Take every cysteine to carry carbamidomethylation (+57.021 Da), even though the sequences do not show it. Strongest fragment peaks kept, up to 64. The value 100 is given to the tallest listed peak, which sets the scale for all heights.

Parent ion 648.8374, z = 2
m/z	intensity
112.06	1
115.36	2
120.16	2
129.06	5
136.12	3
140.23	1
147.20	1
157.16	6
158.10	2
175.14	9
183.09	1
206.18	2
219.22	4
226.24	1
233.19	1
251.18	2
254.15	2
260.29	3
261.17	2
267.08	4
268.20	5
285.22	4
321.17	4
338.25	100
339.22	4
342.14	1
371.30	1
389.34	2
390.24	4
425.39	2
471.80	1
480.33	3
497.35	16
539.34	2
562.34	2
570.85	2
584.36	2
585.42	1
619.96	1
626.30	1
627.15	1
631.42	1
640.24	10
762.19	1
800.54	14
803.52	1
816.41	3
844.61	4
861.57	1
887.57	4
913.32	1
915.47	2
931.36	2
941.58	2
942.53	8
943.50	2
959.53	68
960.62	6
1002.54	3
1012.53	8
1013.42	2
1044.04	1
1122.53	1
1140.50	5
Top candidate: RKPDSLFDYR
Chance of being right: 99%
PTMs: none
Chemical formula: C58H89N17O17
Mass error: -1.5 ppm
Explained intensity: 75%
Backbone bonds with an ion: 6 of 9
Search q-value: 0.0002
Observed mass: 1295.660 Da
Residues whose order the peaks leave open: P3-D4, S5-F7
Identified fragments: 338.25 is y2+ | 959.53 is b8+ | 497.35 is b4+ | 800.54 is y6+ | 175.14 is y1+ | 1012.53 is y8+ | 942.53 is b8-NH3+ | 157.16 is y1-H2O+ | 960.62 is b8+ M+1 | 268.20 is b2-NH3+ | 1140.50 is y9+ | 129.06 is a1+ | 321.17 is y2-NH3+ | 285.22 is b2+ | 844.61 is b7+ | 480.33 is b4-NH3+ | 136.12 is Y immonium | 120.16 is F immonium | 1013.42 is y8+ M+1 | 943.50 is b8-NH3+ M+1

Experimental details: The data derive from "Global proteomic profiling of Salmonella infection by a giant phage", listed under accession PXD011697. Conditions of this sample: organism: Salmonella enterica serovar Typhimurium; material: cells; medium: M9CA medium with glucose. Digestion enzyme: trypsin. Instrument for these spectra: Orbitrap Fusion Lumos. Expect fragment mass errors of up to 0.5 m/z.